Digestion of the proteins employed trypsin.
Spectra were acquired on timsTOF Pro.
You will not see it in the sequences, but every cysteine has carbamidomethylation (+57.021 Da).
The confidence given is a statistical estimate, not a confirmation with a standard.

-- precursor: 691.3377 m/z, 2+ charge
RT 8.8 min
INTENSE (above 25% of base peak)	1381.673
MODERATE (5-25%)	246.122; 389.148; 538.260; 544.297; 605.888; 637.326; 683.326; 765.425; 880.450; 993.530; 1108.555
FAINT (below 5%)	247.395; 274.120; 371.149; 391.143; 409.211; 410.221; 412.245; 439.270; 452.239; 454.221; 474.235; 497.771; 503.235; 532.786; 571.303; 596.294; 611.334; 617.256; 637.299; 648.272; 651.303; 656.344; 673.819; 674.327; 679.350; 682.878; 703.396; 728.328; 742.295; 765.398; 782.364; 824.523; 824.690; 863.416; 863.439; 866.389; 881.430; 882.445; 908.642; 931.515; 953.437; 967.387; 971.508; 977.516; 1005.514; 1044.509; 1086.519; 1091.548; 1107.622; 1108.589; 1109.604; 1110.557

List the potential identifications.
#1 CLDLDKVEAYR: confident

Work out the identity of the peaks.
  274.12 b2
  389.15 b3
  538.26 y4
  611.33 y10(2+)
  617.26 b5
  637.33 y5
  728.33 b6-NH3
  765.43 y6
  863.42 y7-NH3
  880.45 y7
  993.53 y8
  1044.51 b9
  1091.55 y9-NH3
  1108.56 y9
  1381.67 parent

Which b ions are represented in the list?
b2, b3, b5 and b9.

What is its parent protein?
Desmoplakin (Dsp, E9Q557), residues 810 to 820.

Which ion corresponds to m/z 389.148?
Peak m/z 389.148 -> b3: the first 3 residues (CLD), charge 1+.

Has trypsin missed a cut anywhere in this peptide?
It contains 1, located after K6.